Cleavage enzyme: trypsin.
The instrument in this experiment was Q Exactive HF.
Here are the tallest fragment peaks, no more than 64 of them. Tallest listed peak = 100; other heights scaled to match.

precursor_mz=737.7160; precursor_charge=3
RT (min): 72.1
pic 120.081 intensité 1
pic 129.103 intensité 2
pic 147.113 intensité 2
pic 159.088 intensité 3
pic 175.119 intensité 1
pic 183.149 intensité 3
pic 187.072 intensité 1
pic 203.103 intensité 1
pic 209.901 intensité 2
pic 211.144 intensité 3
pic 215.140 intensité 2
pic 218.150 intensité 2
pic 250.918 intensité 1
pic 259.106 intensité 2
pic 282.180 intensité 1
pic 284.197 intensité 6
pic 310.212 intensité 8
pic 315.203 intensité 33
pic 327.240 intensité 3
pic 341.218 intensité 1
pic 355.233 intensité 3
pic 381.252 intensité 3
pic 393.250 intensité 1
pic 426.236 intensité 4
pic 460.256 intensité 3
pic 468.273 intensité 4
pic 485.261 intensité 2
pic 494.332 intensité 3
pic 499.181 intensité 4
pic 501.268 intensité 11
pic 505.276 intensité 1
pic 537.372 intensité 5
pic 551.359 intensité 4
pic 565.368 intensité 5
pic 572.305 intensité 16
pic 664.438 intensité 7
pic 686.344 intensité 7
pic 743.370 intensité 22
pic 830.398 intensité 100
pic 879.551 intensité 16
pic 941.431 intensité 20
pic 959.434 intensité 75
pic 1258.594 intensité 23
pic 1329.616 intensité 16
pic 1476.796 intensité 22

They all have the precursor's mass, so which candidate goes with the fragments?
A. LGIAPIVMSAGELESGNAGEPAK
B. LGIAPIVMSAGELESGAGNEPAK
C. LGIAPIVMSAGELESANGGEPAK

A, LGIAPIVMSAGELESGNAGEPAK. Looking at matched b and y ions, we get 15 for A, 13 for B and 13 for C.

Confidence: 0.99
Marked peaks:
830.40  y9
959.43  y10
315.20  y3
1258.59  y13
743.37  y8
941.43  y10-H2O
1329.62  y14
572.31  y6
501.27  y5
310.21  internal PIV
664.44  b7
686.34  y7
284.20  b3
537.37  a6
565.37  b6
426.24  y4-H2O
355.23  b4
211.14  internal PI
183.15  internal PI-CO
327.24  a4
381.25  internal APIV
147.11  y1
218.15  y2
259.11  internal SGN
129.10  y1-H2O
282.18  internal IAP
187.07  internal GE